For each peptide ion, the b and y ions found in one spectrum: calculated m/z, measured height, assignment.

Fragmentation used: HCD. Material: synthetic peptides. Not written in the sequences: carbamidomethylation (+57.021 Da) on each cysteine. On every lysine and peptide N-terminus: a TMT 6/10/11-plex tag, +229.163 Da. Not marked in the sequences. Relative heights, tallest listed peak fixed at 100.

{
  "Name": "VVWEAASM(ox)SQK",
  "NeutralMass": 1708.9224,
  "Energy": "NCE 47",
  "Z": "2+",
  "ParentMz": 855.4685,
  "mz": [329.24, 376.28, 428.31, 504.33, 591.37, 614.39, 743.43, 814.47, 885.50, 972.54],
  "intensity": [100, 20, 57, 15, 11, 15, 20, 10, 5, 1],
  "label": ["b1", "y1", "b2", "y2", "y3", "b3", "b4", "b5", "b6", "b7"]
}

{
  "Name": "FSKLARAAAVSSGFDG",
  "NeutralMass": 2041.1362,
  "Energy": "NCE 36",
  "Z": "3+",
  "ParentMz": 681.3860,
  "mz": [191.07, 338.13, 377.24, 411.27, 464.27, 467.81, 503.33, 581.38, 616.90, 652.42, 687.93, 737.47, 780.98, 824.50, 853.01, 926.55],
  "intensity": [36, 6, 3, 2, 2, 2, 2, 6, 2, 11, 37, 22, 26, 29, 100, 9],
  "label": ["y2", "y3", "b1", "b3++", "b2", "b4++", "b5++", "b6++", "b7++", "b8++", "b9++", "b10++", "b11++", "b12++", "b13++", "b14++"]
}

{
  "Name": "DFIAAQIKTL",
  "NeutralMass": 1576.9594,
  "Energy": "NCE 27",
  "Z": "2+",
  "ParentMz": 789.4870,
  "mz": [345.20, 492.27, 590.41, 605.35, 673.42, 676.39, 703.49, 723.94, 747.42, 831.55, 875.48, 902.59, 973.62, 988.57, 1086.71, 1233.78],
  "intensity": [47, 27, 30, 61, 100, 38, 20, 81, 28, 23, 23, 31, 54, 14, 14, 22],
  "label": ["b1", "b2", "y3", "b3", "b8++", "b4", "y4", "b9++", "b5", "y5", "b6", "y6", "y7", "b7", "y8", "y9"]
}

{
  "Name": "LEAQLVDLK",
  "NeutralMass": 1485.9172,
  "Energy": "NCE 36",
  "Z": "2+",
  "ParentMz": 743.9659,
  "mz": [343.25, 376.28, 472.30, 489.36, 543.33, 604.39, 671.39, 703.46, 784.48, 816.54, 883.55, 944.60, 998.57, 1015.63, 1111.66, 1144.68],
  "intensity": [37, 53, 52, 100, 29, 39, 57, 36, 46, 28, 28, 15, 76, 28, 13, 27],
  "label": ["b1", "y1", "b2", "y2", "b3", "y3", "b4", "y4", "b5", "y5", "b6", "y6", "b7", "y7", "b8", "y8"]
}

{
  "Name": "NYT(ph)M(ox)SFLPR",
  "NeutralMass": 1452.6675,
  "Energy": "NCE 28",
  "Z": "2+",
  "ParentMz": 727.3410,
  "mz": [175.12, 272.17, 344.21, 385.26, 507.28, 532.32, 619.36, 766.39, 922.36, 1069.43, 1182.51],
  "intensity": [29, 100, 32, 35, 15, 26, 28, 51, 5, 7, 22],
  "label": ["y1", "y2", "b1", "y3", "b2", "y4", "y5", "y6", "b5", "b6", "b7"]
}

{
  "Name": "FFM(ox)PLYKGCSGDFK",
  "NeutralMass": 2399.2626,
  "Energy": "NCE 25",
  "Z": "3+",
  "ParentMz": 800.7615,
  "mz": [376.28, 377.24, 523.34, 638.37, 671.34, 678.87, 695.39, 701.40, 729.91, 760.40, 782.42, 809.93, 853.45, 865.47, 881.48, 881.96, 938.99, 939.47, 942.46, 999.48, 1012.52, 1044.54],
  "intensity": [6, 30, 94, 2, 31, 12, 7, 26, 7, 24, 16, 9, 6, 58, 6, 5, 23, 100, 4, 23, 25, 3],
  "label": ["y1", "b1", "y2", "y3", "b3", "y8++", "y4", "b7++", "b8++", "y9++", "y5", "b9++", "b10++", "y11++", "b5", "b11++", "y12++", "b12++", "y6", "y7", "y13++", "b6"]
}

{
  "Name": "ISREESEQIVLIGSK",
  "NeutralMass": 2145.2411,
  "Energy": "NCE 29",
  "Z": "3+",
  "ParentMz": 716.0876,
  "mz": [376.28, 463.31, 520.33, 530.78, 594.81, 633.41, 651.35, 700.88, 716.42, 746.50, 757.42, 813.97, 842.48, 845.57],
  "intensity": [1, 3, 12, 2, 4, 7, 9, 18, 100, 6, 18, 9, 3, 2],
  "label": ["y1", "y2", "y3", "b7++", "b8++", "y4", "b9++", "b10++", "y11++", "y5", "b11++", "b12++", "b13++", "y6"]
}